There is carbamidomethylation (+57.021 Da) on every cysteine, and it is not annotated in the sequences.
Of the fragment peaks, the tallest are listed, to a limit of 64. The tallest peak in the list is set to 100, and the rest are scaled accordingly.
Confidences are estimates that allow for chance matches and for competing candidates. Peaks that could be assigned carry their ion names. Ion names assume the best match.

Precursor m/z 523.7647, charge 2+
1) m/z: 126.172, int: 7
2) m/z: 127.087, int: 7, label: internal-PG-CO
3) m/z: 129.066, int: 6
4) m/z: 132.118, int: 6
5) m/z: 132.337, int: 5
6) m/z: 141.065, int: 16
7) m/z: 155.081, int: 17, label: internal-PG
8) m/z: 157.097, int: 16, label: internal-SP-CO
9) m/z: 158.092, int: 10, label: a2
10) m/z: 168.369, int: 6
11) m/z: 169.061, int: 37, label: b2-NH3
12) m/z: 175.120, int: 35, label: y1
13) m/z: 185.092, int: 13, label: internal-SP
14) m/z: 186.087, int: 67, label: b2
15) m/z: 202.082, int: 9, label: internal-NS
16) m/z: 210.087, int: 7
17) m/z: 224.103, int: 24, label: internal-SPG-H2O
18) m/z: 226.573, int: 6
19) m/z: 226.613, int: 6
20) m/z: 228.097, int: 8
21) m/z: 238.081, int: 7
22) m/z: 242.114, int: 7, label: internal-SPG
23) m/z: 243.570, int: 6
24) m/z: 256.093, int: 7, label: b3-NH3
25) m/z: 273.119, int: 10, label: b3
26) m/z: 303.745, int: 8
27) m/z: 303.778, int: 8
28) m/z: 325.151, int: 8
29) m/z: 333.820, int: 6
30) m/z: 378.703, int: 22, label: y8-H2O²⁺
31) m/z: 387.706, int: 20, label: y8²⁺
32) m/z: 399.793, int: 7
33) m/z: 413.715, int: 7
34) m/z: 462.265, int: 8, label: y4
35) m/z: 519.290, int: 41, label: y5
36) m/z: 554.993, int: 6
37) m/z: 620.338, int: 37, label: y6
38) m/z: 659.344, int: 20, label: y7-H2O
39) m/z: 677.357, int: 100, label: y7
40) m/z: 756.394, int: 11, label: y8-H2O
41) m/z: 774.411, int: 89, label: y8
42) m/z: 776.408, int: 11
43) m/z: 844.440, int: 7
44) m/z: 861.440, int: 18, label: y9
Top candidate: ANSPGTGSTVR [near certain]
Calculated monoisotopic mass: 1045.5152 Da; Backbone bonds with an ion: 7 of 10; Observed mass: 1045.515 Da; Order not fixed by the main ion series: A1-N2, S8-V10

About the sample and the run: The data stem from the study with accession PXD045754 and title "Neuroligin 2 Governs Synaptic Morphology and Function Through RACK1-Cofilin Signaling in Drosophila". Sampled organism(s): Drosophila melanogaster. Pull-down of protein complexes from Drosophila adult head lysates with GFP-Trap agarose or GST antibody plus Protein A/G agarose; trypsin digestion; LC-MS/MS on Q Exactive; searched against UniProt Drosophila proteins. Recorded for this sample: extract: affinity pull-down. For digestion, trypsin was used. These are HCD spectra acquired on Q Exactive.